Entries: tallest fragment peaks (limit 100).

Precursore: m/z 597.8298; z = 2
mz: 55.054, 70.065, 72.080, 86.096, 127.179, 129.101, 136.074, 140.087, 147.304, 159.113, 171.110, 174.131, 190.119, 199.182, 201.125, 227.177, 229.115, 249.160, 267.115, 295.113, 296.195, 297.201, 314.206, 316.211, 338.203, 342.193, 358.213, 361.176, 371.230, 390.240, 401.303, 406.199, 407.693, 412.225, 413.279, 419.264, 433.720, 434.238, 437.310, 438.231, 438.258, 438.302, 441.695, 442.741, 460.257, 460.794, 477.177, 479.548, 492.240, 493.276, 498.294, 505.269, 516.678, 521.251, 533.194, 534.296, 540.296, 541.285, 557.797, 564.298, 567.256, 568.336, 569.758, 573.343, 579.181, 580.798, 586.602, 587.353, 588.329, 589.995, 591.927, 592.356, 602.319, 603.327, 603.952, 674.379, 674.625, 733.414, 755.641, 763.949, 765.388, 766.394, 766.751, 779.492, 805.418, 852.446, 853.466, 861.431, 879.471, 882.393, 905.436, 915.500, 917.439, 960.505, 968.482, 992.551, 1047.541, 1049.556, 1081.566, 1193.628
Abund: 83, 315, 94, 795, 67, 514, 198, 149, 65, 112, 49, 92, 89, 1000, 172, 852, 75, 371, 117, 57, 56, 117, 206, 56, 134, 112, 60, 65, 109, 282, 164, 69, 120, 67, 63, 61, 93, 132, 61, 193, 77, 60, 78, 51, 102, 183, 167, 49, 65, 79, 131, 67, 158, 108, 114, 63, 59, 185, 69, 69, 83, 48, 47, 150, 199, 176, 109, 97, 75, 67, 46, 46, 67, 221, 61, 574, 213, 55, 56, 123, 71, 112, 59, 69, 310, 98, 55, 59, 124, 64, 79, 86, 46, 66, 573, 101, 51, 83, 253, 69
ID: ILYMSNNLVK
Probability correct: 0.99
Modifications: none; Elemental formula: C54H91N13O15S; Precursor mass error: -2.3 ppm; Matched intensity: 40%; Bonds covered: 5 of 9; From protein: Dynein axonemal light chain 1 (DNAL1, F7CCA7); Protein positions: 119-128; Observed mass: 1193.645 Da
Marked peaks:
m/z 587.353: y5
m/z 674.379: y6
m/z 805.418: y7
m/z 968.482: y8
m/z 1081.566: y9
m/z 541.285: y9++
m/z 227.177: b2
m/z 390.240: b3
m/z 129.101: y1-H2O
m/z 199.182: a2
m/z 72.080: immonium V
m/z 86.096: immonium L/I
m/z 136.074: immonium Y
Likely also present: LSILYPATTGR/2 at m/z 596.34, with b3 314.206, y5 505.269, y6 602.319, y7 765.388

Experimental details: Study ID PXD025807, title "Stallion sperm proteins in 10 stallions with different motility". The sample originates from Equus caballus. Recorded for this sample: material: spermatozoa; method: reversed-phase UHPLC, positive ESI, Q-TOF, auto MS/MS, label-free. The proteins were cleaved with trypsin. Fragmentation technique: CID.